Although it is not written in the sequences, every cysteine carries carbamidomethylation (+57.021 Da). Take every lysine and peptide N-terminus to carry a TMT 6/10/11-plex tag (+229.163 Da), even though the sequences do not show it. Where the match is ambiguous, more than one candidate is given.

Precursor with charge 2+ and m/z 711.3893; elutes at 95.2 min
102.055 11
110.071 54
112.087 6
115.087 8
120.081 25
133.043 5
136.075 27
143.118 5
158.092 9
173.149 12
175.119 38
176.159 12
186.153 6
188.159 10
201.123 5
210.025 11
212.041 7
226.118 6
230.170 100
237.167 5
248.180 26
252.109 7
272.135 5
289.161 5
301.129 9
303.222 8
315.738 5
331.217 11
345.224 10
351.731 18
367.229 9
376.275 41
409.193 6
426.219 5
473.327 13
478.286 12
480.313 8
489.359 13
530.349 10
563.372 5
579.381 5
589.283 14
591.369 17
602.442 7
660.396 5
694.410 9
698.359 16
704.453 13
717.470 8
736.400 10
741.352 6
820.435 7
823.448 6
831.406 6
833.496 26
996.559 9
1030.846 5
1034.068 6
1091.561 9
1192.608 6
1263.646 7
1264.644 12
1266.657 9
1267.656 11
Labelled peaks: 175.12 [y1 +R], 289.16 [y2 +N], 426.22 [y3 +H], 589.28 [y4 +Y], 831.41 [y6 +LE], 1091.56 [y8 +FL], 331.22 [b1 +T], 478.29 [b2 +F], 591.37 [b3 +L], 704.45 [b4 +L], 833.50 [b5 +E], 996.56 [b6 +Y], 158.09 [y1-NH3], 272.14 [y2-NH3], 409.19 [y3-NH3], 303.22 [a1], 563.37 [a3], 102.06 [E immonium], 110.07 [H immonium], 112.09 [R-NH3 immonium], 120.08 [F immonium], 136.08 [Y immonium], 230.17 [tag ion]
Top candidate: TFLLEYHNR
Posterior probability: 99%
Monoisotopic mass: 1420.7666 Da
Mass error: -1.8 ppm
Share of listed intensity explained: 52%
Bond coverage: 8 of 8
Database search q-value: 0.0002
Species: Mus musculus
Measured neutral mass: 1420.764 Da
Stretches of unproven order: none

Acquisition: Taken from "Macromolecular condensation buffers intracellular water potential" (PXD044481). Origin (species): Mus musculus. Sample details: material: primary lung fibroblasts; tmt channels: control, hypoosmotic, hyperosmotic, low temperature, high temperature (duplicates) mixed in one run. Enzyme used for proteolysis: trypsin. Fragmentation was carried out by HCD, with Q Exactive as the instrument.